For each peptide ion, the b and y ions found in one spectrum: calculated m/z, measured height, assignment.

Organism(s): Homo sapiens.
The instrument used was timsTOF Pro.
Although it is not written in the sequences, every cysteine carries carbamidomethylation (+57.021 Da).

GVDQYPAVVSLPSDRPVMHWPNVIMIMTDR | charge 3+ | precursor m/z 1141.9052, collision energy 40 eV
660.299 85% [b6+]
731.336 80% [b7+]
879.443 73% [y7+]
956.485 65% [b18++]
1099.537 100% [y18++]
1204.605 47% [y20++]
1512.766 41% [y26++]

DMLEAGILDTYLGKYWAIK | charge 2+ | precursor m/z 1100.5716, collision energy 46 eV
331.234 40% [y3+]
360.159 100% [b3+]
489.201 90% [b4+]
560.238 49% [b5+]
617.260 71% [b6+]
680.377 59% [y5+]
730.344 72% [b7+]
843.428 42% [b8+]
1059.503 62% [b10+]
1141.641 51% [y9+]
1357.715 38% [y11+]
1470.799 9% [y12+]

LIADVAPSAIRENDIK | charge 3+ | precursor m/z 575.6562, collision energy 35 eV
227.175 55% [b2+]
413.239 56% [b4+]
571.812 100% [y10++]
607.330 55% [y11++]
656.865 55% [y12++]
749.897 69% [y14++]
774.410 30% [y6+]
887.495 60% [y7+]
958.532 5% [y8+]
1045.564 51% [y9+]
1142.616 63% [y10+]
1213.654 30% [y11+]

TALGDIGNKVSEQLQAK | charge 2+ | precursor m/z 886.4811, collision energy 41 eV
346.208 65% [y3+]
458.225 87% [b5+]
571.309 74% [b6+]
742.373 100% [b8+]
803.426 59% [y7+]
969.536 100% [b10+]
1030.589 26% [y9+]
1144.632 12% [y10+]
1201.654 85% [y11+]

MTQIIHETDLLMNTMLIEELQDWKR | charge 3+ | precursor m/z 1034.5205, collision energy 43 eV
361.154 44% [b3+]
474.238 52% [b4+]
489.293 17% [y3+]
552.278 8% [y8++]
587.322 38% [b5+]
591.795 82% [b10++]
648.337 55% [b11++]
724.381 57% [b6+]
730.882 100% [y11++]
732.379 43% [y5+]
821.402 41% [b14++]
845.463 48% [y6+]
853.424 25% [b7+]
974.505 62% [y7+]
1074.545 45% [y17++]
1103.548 32% [y8+]
1182.582 47% [b10+]
1295.666 54% [b11+]
1314.662 85% [y21++]

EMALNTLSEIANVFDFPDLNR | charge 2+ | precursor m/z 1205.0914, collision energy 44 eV
402.246 50% [y3+]
445.212 52% [b4+]
517.273 63% [y4+]
559.254 53% [b5+]
614.326 73% [y5+]
660.302 58% [b6+]
761.394 49% [y6+]
773.386 48% [b7+]
860.418 41% [b8+]
989.461 43% [b9+]
1023.489 100% [y8+]
1102.545 36% [b10+]
1122.558 63% [y9+]
1236.601 88% [y10+]
1386.693 34% [b13+]
1420.722 64% [y12+]
1549.765 36% [y13+]
1636.797 63% [y14+]
1648.789 28% [b15+]

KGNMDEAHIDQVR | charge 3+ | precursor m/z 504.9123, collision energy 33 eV
384.212 53% [y6++]
402.246 74% [y3+]
419.730 100% [y7++]
517.273 38% [y4+]
607.285 39% [y10++]
630.357 50% [y5+]
675.277 34% [b6+]
692.817 74% [y12++]
746.314 6% [b7+]
767.416 58% [y6+]
838.453 35% [y7+]
967.496 48% [y8+]
996.457 68% [b9+]
1082.522 45% [y9+]

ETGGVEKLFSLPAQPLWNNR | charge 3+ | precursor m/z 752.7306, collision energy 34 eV
400.214 81% [y6++]
464.243 75% [y7++]
548.288 100% [y9++]
604.830 96% [y10++]
701.346 68% [b7+]
702.368 48% [y5+]
799.421 75% [y6+]
814.430 36% [b8+]
927.480 54% [y7+]
961.499 63% [b9+]
1048.531 18% [b10+]
1095.569 34% [y9+]
1161.615 25% [b11+]

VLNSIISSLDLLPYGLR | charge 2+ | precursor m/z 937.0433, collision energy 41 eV
345.224 71% [y3+]
527.319 43% [b5+]
605.341 58% [y5+]
640.403 46% [b6+]
718.425 30% [y6+]
831.509 68% [y7+]
1042.578 25% [b10+]
1233.684 100% [y11+]